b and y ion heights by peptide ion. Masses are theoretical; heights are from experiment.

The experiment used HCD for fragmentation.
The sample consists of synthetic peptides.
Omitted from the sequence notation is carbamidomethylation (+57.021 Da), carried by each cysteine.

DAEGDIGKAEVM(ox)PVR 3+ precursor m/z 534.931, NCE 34
175.12 26 y1+
186.12 60 y3++
187.07 100 b2+
259.64 1 y4++
274.19 2 y2+
309.18 2 y5++
316.11 12 b3+
371.24 73 y3+
373.14 6 b4+
473.26 21 y8++
488.16 6 b5+
501.77 61 y9++
518.28 33 y4+
558.32 37 y10++
615.83 9 y11++
617.34 27 y5+
644.34 57 y12++
708.86 33 y13++
746.39 33 y6+
817.42 82 y7+
857.40 2 b9+
945.52 9 y8+
986.44 5 b10+
1002.54 30 y9+

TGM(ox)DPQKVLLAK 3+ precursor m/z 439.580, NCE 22
147.11 5 y1+
159.08 9 b2+
218.15 4 y2+
306.11 2 b3+
331.23 5 y3+
336.24 2 y6++
387.68 2 b7++
421.14 30 b4+
437.21 4 b8++
444.32 8 y4+
448.80 100 y8++
493.75 2 b9++
506.31 9 y9++
543.39 6 y5+
579.83 35 y10++
608.34 73 y11++
646.25 3 b6+
671.48 4 y6+
774.35 2 b7+
873.41 1 b8+
896.59 1 y8+

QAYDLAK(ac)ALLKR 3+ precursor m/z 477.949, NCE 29
175.12 17 y1+
200.10 6 b2+
265.19 6 y4++
300.71 6 y5++
303.21 11 y2+
385.77 35 y6++
416.30 24 y3+
421.28 87 y7++
477.83 74 y8++
529.38 30 y4+
535.34 100 y9++
600.42 67 y5+
616.87 63 y10++
652.39 14 y11++
770.52 27 y6+
841.56 16 y7+
954.65 2 y8+

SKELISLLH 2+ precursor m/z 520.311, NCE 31
156.08 100 y1+
216.13 62 b2+
269.16 32 y2+
345.18 20 b3+
469.28 37 y4+
476.79 14 y8++
582.36 32 y5+
695.45 47 y6+
824.49 56 y7+
884.55 14 b8+

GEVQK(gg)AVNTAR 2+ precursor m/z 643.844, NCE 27
175.12 13 y1+
187.07 15 b2+
246.16 11 y2+
286.14 12 b3+
347.20 15 y3+
414.20 10 b4+
461.25 41 y4+
501.28 36 y8++
550.81 53 y9++
560.32 47 y5+
615.33 20 y10++
631.35 100 y6+
656.34 21 b5+
826.44 15 b7+
873.49 77 y7+
1001.55 31 y8+

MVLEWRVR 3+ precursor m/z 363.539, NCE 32
175.12 43 y1+
215.65 2 y3++
231.12 6 b2+
274.19 14 y2+
308.69 85 y4++
373.21 14 y5++
429.75 100 y6++
479.29 64 y7++
616.37 9 y4+
745.41 10 y5+
858.49 6 y6+

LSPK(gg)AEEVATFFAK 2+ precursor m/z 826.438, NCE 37
147.11 83 y1+
201.12 16 b2+
218.15 92 y2+
365.22 72 y3+
512.29 46 y4+
521.27 8 y9++
613.33 48 y5+
677.85 13 y11++
684.37 41 y6+
726.38 100 y12++
740.39 16 b6+
783.44 24 y7+
869.44 11 b7+
912.48 21 y8+
1041.53 52 y9+
1112.56 90 y10+
1354.70 20 y11+

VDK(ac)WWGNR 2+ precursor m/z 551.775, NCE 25
175.12 10 y1+
215.10 10 b2+
289.16 7 y2+
346.18 67 y3+
359.67 2 y5++
385.21 80 b3+
444.73 60 y6++
502.24 16 y7++
532.26 100 y4+
571.29 23 b4+
718.34 99 y5+
757.37 11 b5+
888.45 29 y6+
1003.47 32 y7+

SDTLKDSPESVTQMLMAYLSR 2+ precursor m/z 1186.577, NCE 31
175.12 32 y1+
203.07 6 b2+
262.15 22 y2+
304.11 90 b3+
375.24 36 y3+
417.20 30 b4+
538.30 37 y4+
545.29 26 b5+
609.34 35 y5+
660.32 98 b6+
740.38 42 y6+
747.35 97 b7+
844.40 6 b8+
853.46 27 y7+
882.41 5 b16++
973.45 17 b9+
978.48 100 y17++
984.50 31 y8+
1035.02 25 y18++
1085.55 70 y19++
1112.56 29 y9+
1159.55 14 b11+
1213.61 80 y10+
1312.68 21 y11+
1399.71 36 y12+
1625.80 97 y14+
1712.83 47 y15+
1827.86 32 y16+

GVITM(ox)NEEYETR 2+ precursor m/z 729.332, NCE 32
157.10 29 b2+
175.12 16 y1+
270.18 20 b3+
276.17 56 y2+
371.23 15 b4+
405.21 25 y3+
518.26 2 b5+
544.22 15 y8++
568.27 46 y4+
594.75 29 y9++
651.29 5 y10++
697.32 57 y5+
761.35 1 b7+
826.36 38 y6+
940.40 100 y7+
1087.44 37 y8+
1188.48 58 y9+
1301.57 8 y10+

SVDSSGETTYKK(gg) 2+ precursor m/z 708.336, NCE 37
187.11 72 b2+
261.16 40 y1+
302.13 36 b3+
389.17 7 b4+
389.25 100 y2+
552.31 52 y3+
653.36 32 y4+
754.41 38 y5+
883.45 14 y6+
940.47 33 y7+
1027.51 25 y8+
1114.54 20 y9+
1229.56 40 y10+

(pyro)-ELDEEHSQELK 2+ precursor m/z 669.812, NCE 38
147.11 100 y1+
225.12 38 b2+
260.20 67 y2+
340.15 47 b3+
368.15 2 b6++
371.20 9 y6++
389.24 12 y3+
435.72 1 y7++
469.19 10 b4+
517.30 11 y4+
540.22 1 b9++
557.75 4 y9++
604.33 53 y5+
614.30 2 y10++
735.29 52 b6+
741.39 33 y6+
822.33 35 b7+
870.43 10 y7+
950.39 35 b8+
999.47 4 y8+
1079.43 39 b9+
1114.50 3 y9+
1192.51 3 b10+